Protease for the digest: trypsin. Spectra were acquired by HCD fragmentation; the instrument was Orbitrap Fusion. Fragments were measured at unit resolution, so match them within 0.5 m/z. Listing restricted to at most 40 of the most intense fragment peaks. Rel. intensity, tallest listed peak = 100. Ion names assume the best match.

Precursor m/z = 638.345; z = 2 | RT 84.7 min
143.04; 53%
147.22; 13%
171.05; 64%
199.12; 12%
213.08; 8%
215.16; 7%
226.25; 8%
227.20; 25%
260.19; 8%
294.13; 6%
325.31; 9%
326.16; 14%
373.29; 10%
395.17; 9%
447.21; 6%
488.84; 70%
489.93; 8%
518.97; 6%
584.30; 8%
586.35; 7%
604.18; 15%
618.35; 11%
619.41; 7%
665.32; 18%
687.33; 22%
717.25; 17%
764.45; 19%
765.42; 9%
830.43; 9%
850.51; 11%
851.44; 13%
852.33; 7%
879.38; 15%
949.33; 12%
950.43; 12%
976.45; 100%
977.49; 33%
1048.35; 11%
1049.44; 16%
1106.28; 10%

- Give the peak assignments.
  147.22	y1
260.19	y2
373.29	y3
665.32	y5
764.45	y6
879.38	y7
976.45	y8
488.84	y8++
171.05	b2
143.04	a2
765.42	y6 M+1
977.49	y8 M+1

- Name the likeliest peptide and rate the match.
  GLEPDVYELLK
P(correct): 99%

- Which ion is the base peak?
  m/z 976.45 is y8: the last 8 residues (PDVYELLK), charge 1+.